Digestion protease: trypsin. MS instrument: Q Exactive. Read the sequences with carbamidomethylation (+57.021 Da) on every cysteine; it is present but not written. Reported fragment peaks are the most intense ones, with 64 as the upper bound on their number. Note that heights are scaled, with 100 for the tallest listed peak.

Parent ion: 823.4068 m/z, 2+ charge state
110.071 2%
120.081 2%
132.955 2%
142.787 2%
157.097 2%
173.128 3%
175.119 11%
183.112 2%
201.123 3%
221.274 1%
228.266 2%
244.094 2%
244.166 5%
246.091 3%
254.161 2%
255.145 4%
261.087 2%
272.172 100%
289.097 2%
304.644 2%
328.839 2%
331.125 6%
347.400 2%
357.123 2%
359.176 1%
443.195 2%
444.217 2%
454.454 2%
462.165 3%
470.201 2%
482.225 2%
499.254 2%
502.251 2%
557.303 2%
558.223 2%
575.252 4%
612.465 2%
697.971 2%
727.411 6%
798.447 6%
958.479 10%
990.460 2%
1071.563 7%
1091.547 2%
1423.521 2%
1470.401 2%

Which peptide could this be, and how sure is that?
ISENMLCAGILGDPR
Conf.: 99%

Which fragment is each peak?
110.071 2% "?"
120.081 2% "?"
132.955 2% "?"
142.787 2% "?"
157.097 2% "?"
173.128 3% "a2"
175.119 11% "y1"
183.112 2% "b2-H2O"
201.123 3% "b2"
221.274 1% "?"
228.266 2% "?"
244.094 2% "int EN"
244.166 5% "?"
246.091 3% "int NM"
254.161 2% "y2-H2O"
255.145 4% "y2-NH3"
261.087 2% "?"
272.172 100% "y2"
289.097 2% "int CAG"
304.644 2% "?"
328.839 2% "?"
331.125 6% "int SEN"
347.400 2% "?"
357.123 2% "?"
359.176 1% "int NML"
443.195 2% "?"
444.217 2% "?"
454.454 2% "?"
462.165 3% "int SENM"
470.201 2% "?"
482.225 2% "?"
499.254 2% "?"
502.251 2% "?"
557.303 2% "y5"
558.223 2% "b5-NH3"
575.252 4% "b5"
612.465 2% "?"
697.971 2% "?"
727.411 6% "y7"
798.447 6% "y8"
958.479 10% "y9"
990.460 2% "?"
1071.563 7% "y10"
1091.547 2% "?"
1423.521 2% "?"
1470.401 2% "?"

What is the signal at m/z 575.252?
Identity of m/z 575.252: b5 - the first 5 residues (ISENM), charge 1+.

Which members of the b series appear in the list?
b2 and b5.

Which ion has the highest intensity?
The m/z 272.172 peak is y2, meaning the last 2 residues (PR), charge 1+.